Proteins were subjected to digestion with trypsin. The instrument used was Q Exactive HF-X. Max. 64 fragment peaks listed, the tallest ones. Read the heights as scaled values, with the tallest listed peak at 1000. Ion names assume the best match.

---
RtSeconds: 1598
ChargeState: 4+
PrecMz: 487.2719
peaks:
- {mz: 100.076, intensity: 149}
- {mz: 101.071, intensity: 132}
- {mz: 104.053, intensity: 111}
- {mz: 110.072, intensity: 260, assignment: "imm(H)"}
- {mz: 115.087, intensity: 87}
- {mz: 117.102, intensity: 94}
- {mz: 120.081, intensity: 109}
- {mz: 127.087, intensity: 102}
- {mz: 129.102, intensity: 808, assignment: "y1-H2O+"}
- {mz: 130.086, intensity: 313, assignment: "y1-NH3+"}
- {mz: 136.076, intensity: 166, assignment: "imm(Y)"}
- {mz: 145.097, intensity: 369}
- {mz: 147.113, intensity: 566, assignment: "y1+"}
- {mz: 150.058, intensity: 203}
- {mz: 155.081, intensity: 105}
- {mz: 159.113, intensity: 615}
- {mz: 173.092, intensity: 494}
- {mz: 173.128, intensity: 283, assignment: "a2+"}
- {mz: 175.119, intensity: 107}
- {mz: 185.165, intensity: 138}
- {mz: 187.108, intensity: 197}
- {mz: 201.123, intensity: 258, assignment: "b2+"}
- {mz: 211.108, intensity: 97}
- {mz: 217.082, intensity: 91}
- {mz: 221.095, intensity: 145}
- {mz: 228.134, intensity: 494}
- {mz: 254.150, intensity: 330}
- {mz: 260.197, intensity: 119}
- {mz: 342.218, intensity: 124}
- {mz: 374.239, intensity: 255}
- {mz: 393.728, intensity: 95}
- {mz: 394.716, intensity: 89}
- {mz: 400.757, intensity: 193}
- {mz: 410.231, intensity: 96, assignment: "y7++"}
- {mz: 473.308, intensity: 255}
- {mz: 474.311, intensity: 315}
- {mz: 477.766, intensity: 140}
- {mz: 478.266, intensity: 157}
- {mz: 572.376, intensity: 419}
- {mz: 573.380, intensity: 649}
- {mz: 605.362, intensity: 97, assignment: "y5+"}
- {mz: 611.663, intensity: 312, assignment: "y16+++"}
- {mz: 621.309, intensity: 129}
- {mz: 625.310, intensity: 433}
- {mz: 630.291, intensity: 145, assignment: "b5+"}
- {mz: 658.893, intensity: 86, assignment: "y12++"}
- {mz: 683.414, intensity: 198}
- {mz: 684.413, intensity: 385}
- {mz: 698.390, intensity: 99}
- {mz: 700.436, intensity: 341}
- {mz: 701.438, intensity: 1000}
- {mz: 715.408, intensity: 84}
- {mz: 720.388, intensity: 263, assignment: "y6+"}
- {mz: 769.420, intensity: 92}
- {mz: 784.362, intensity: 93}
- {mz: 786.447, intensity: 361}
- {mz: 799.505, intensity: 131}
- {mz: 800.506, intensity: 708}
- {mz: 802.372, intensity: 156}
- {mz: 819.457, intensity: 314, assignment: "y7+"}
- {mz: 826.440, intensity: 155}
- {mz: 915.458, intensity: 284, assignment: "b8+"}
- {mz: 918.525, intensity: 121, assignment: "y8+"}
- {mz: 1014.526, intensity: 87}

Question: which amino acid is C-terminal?
Lysine, i.e. K.

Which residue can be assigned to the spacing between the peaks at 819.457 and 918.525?
The interval measures 99.068 and matches valine (V), residue mass 99.068.

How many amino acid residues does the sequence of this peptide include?
Peptide length = 17 residues.

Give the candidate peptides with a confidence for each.
ISEYHLTALVVDKDSKK
Match probability: 0.99
Further peaks fit a co-eluting peptide: ATVQVVGGLK, 2+, precursor 486.30. Ions: b2+ 173.09, y2+ 260.20, y4+ 374.24, y5+ 473.31, y6+ 572.38, y7+ 700.44, y8+ 799.51